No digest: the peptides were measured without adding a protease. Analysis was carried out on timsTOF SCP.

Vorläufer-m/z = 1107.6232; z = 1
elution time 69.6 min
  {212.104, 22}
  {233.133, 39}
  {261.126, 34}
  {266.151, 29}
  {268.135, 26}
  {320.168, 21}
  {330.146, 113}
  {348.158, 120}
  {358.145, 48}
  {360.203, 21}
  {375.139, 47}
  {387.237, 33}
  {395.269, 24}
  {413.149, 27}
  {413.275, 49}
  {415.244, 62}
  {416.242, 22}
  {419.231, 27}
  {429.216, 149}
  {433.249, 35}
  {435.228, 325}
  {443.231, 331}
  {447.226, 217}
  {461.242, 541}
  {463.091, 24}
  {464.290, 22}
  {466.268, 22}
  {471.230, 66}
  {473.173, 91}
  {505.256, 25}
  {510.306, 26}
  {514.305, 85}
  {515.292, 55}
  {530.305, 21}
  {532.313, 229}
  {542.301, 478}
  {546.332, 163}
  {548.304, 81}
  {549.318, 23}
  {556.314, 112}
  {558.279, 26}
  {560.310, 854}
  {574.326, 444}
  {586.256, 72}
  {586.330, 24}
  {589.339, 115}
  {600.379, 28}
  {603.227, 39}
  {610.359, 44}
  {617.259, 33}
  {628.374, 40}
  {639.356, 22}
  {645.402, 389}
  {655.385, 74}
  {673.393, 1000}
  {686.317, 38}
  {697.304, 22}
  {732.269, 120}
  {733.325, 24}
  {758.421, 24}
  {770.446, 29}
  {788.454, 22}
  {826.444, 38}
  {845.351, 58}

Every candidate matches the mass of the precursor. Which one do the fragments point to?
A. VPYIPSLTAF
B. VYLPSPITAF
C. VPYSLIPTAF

Best fit: C
Matched b and y ions stand at 2 for A, 3 for B and 6 for C.

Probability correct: 99%
Peaks accounted for:
233.133,internal PY-CO
261.126,internal PY
330.146,internal PYS-H2O
348.158,internal PYS
419.231,a4
435.228,y4
447.226,b4
461.242,internal PYSL
530.305,y5-H2O
532.313,a5
542.301,b5-H2O
548.304,y5
560.310,b5
574.326,internal PYSLI
645.402,a6
655.385,b6-H2O
673.393,b6
770.446,b7